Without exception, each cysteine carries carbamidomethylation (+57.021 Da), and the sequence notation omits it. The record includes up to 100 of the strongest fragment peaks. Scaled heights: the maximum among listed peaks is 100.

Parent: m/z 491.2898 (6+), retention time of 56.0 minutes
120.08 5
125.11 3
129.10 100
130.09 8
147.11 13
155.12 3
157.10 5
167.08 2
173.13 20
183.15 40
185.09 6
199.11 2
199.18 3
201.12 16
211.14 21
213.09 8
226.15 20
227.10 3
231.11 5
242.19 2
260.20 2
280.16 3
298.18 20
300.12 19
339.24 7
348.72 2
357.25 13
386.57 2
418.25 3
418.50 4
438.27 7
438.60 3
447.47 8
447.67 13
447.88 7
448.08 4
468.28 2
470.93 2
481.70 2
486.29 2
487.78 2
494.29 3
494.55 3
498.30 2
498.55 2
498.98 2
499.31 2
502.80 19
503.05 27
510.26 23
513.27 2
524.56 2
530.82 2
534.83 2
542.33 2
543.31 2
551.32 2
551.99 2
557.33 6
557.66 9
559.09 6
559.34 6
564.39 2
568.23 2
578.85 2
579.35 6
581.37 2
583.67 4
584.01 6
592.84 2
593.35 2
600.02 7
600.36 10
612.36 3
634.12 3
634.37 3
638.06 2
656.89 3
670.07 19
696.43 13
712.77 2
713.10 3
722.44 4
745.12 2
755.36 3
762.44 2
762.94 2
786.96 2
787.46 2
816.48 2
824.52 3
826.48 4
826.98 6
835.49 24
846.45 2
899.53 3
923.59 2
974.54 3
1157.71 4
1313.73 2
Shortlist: {"LSPISPDPKPIKPETGKPHVKPIEPIK": "high"}
Molecular formula: C137H228N34O37
Calculated mass: 2941.7005 Da
Intensity explained: 56%
Cleavages seen: 18 of 26
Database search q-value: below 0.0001
Species: Trichoplusia ni
Residues whose order the peaks leave open: L1-S2, I4-D7, P10-I11, T15-K17, P22-I23
Ion assignments: y1-H2O 129.10; y1-NH3 130.09; y1 147.11; a2 173.13; b2 201.12; y2-H2O 242.19; y2 260.20; b3-H2O 280.16; b3 298.18; int. SPD 300.12; y3-H2O 339.24; y6++ 348.72; y3 357.25; y10+++ 386.57; y4-H2O 468.28; y4 486.29; int. PISPD 510.26; int. PETGK 513.27; y9++ 530.82; y15+++ 557.33; y15+++ isotope 557.66; int. PKPIK 564.39; y10++ 579.35; y16+++ 600.02; y16+++ isotope 600.36; y18+++ 670.07; y6 696.43; y19+++ 712.77; y19+++ isotope 713.10; y13++ 722.44; y20+++ 745.12; y14++ 786.96; y14++ isotope 787.46; y7 824.52; y15-H2O++ 826.48; y15-H2O++ isotope 826.98; y15++ 835.49; y16++ 899.53; y8 923.59; y10 1157.71

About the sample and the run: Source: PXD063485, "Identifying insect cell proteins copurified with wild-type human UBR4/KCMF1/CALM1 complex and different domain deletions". The analysed material came from Trichoplusia ni. Recorded for this sample: strain: High Five cells; material: purified recombinant human UBR4/KCMF1/CALM1 complex with copurified insect proteins; extract: HisTrap affinity and size-exclusion purification. Digestion protease: trypsin. Precursors were fragmented using HCD; instrument: Orbitrap Exploris 480.